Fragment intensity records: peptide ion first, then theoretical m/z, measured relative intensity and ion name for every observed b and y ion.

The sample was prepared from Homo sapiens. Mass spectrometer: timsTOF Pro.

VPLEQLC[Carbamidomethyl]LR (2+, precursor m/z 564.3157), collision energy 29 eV
{439.2551, 65} b(4)+
{448.2337, 46} y(3)+
{561.3177, 61} y(4)+
{567.3137, 34} b(5)+
{689.3763, 100} y(5)+
{818.4189, 41} y(6)+
{931.5030, 45} y(7)+
{1028.5558, 63} y(8)+

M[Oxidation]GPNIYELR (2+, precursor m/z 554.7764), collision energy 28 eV
{288.2030, 42} y(2)+
{302.1169, 76} b(3)+
{416.1598, 70} b(4)+
{417.2456, 61} y(3)+
{529.2439, 43} b(5)+
{580.3090, 85} y(4)+
{692.3073, 38} b(6)+
{693.3930, 42} y(5)+
{807.4359, 60} y(6)+
{904.4887, 100} y(7)+
{961.5101, 40} y(8)+

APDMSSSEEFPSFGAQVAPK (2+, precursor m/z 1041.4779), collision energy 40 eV
{284.1241, 43} b(3)+
{414.2711, 49} y(4)+
{415.1646, 76} b(4)+
{502.1966, 51} b(5)+
{542.3297, 31} y(5)+
{589.2286, 44} b(6)+
{613.3668, 53} y(6)+
{670.3882, 30} y(7)+
{805.3033, 27} b(8)+
{934.3458, 25} b(9)+
{1001.5414, 100} y(10)+
{1081.4143, 27} b(10)+
{1148.6099, 16} y(11)+
{1277.6525, 32} y(12)+
{1406.6951, 12} y(13)+
{1493.7271, 31} y(14)+

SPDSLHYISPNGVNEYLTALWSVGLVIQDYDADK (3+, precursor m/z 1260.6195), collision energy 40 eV
{333.1768, 37} y(3)+
{611.2672, 25} y(5)+
{726.2941, 26} y(6)+
{805.8759, 100} b(15)++
{854.3527, 43} y(7)+
{947.4833, 32} y(17)++
{967.4367, 40} y(8)+
{1029.9919, 28} b(19)++
{1066.5051, 5} y(9)+
{1086.5341, 26} b(20)++
{1179.5737, 38} b(21)++
{1236.6107, 28} y(11)+
{1335.6791, 26} y(12)+
{1407.2108, 36} b(26)++

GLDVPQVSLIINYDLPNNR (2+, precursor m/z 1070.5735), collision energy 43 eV
{286.1397, 56} b(3)+
{289.1619, 32} y(2)+
{385.2082, 32} b(4)+
{403.2048, 36} y(3)+
{482.2609, 43} b(5)+
{500.2576, 100} y(4)+
{610.3195, 29} b(6)+
{613.3416, 48} y(5)+
{709.3879, 94} b(7)+
{728.3686, 35} y(6)+
{796.4199, 19} b(8)+
{891.4319, 18} y(7)+
{909.5040, 23} b(9)+
{1005.4749, 48} y(8)+
{1022.5881, 25} b(10)+
{1118.5588, 19} y(9)+
{1135.6721, 12} b(11)+
{1231.6429, 25} y(10)+
{1249.7151, 6} b(12)+
{1344.7271, 15} y(11)+
{1412.7784, 17} b(13)+
{1431.7590, 30} y(12)+
{1530.8275, 21} y(13)+

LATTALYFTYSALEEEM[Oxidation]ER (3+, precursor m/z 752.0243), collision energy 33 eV
{286.1761, 49} b(3)+
{451.1969, 48} y(3)+
{458.2609, 58} b(5)+
{571.3450, 50} b(6)+
{709.2821, 100} y(5)+
{734.4083, 37} b(7)+
{838.3247, 37} y(6)+
{881.4767, 97} b(8)+
{898.9060, 59} y(14)++
{951.4088, 68} y(7)+
{1022.4459, 50} y(8)+
{1109.4779, 66} y(9)+

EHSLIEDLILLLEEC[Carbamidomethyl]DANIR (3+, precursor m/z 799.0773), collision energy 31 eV
{525.7769, 95} b(9)++
{588.3100, 49} y(5)+
{638.8610, 100} b(11)++
{748.3406, 37} y(6)+
{877.3832, 18} y(7)+
{1163.6306, 63} b(10)+

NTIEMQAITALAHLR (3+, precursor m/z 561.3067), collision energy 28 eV
{288.2030, 62} y(2)+
{329.1819, 33} b(3)+
{340.7137, 56} y(6)++
{425.2619, 44} y(3)+
{458.2245, 48} b(4)+
{483.2982, 68} y(9)++
{496.2990, 38} y(4)+
{547.3275, 100} y(10)++
{589.2650, 26} b(5)+
{609.3831, 56} y(5)+
{612.8477, 60} y(11)++
{677.3690, 70} y(12)++
{680.4202, 39} y(6)+
{717.3236, 21} b(6)+
{781.4679, 64} y(7)+
{788.3607, 29} b(7)+
{894.5519, 37} y(8)+
{965.5891, 26} y(9)+
{1093.6477, 20} y(10)+